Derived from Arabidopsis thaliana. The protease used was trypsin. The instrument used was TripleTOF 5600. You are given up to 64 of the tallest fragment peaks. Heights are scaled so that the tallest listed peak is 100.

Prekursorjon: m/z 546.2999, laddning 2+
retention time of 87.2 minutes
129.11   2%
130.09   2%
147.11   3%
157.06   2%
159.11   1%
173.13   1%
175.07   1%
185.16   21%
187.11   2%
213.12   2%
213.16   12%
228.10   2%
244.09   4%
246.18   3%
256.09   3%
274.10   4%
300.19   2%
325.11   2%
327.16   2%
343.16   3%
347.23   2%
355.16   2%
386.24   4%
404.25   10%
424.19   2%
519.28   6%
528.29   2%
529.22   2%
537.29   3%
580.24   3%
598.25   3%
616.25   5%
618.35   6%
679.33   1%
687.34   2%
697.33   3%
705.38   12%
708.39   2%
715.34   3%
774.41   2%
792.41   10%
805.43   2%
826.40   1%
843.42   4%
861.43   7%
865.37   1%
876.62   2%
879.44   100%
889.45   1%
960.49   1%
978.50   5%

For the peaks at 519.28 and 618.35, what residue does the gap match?
The residue mass of valine (V) is 99.07, which matches the gap of 99.07.

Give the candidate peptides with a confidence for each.
- LVSSSVDGTVK (firm, 99%)

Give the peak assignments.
{"y(1)": 147.11, "y(2)": 246.18, "y(3)": 347.23, "y(4)": 404.25, "y(5)": 519.28, "y(6)": 618.35, "y(7)": 705.38, "y(8)": 792.41, "y(9)": 879.44, "y(10)": 978.50, "b(2)": 213.16, "b(3)": 300.19, "y(1)-NH3": 130.09, "y(4)-H2O": 386.24, "y(8)-H2O": 774.41, "y(9)-H2O": 861.43, "y(10)-H2O": 960.49, "a(2)": 185.16, "parent-H2O^2+": 537.29, "internal SS-H2O": 157.06, "internal SS": 175.07, "internal DGT": 274.10}

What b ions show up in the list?
b2 and b3.

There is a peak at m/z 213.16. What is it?
The peak at m/z 213.16 belongs to b(2), i.e. the first 2 residues (LV), charge 1+.